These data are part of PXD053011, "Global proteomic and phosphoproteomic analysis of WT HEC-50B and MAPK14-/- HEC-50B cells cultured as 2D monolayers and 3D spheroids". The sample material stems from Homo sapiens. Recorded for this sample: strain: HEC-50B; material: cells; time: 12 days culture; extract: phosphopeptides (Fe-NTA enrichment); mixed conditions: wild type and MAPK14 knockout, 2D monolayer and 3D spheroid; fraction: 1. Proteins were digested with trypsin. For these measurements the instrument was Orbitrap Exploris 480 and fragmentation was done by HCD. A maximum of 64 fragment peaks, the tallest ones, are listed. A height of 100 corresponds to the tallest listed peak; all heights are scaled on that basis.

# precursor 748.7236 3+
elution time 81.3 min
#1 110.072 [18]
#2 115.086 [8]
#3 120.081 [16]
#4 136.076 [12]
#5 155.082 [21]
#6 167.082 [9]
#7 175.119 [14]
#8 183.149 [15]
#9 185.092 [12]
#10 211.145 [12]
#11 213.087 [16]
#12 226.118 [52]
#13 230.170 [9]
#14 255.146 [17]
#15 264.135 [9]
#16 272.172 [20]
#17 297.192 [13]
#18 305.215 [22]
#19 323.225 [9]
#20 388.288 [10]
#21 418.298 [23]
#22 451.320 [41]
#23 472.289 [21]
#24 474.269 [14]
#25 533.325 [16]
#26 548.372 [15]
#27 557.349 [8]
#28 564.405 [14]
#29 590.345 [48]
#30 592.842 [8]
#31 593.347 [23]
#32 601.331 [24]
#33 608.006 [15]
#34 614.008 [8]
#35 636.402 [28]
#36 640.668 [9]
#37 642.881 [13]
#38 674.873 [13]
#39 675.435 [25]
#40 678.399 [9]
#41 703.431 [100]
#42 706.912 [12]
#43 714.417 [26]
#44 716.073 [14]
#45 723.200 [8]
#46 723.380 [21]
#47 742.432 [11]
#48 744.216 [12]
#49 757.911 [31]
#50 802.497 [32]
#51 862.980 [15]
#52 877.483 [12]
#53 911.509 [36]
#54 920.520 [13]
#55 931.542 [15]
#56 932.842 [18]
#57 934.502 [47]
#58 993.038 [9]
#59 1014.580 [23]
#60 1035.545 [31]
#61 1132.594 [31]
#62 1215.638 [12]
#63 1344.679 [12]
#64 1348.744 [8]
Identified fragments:
175.119 y1 +R
272.172 y2 +P
472.289 y4 +SL
601.331 y5 +E
714.417 y6 +I
877.483 y7 +Y
934.502 y8 +G
1035.545 y9 +T
1132.594 y10 +P
418.298 b1 +(tmtpro)-L
533.325 b2 +D
590.345 b3 +G
703.431 b4 +L
802.497 b5 +V
931.542 b6 +E
255.146 y2-17
1215.638 y11-98
1344.679 y12-98
1014.580 b7-98
675.435 a4
183.149 internal LP-28
211.145 internal LP
136.076 imm. Y
305.215 cleaved tag
Possible identities:
1) (tmtpro)-LDGLVET(ph)PTGYIESLPR - almost certain
PTMs: a TMTpro tag on the N-terminus and phosphorylation on T7
Molecular formula: C91[13C]7H160N21[15N]2O34P
Monoisotopic mass: 2243.1411 Da
Precursor error: +3.5 ppm
Share of listed intensity explained: 49%
Cleavages seen: 15 of 16
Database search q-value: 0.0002
Taxon: Homo sapiens
Observed mass: 2243.149 Da
Residues whose order the peaks leave open: S14-L15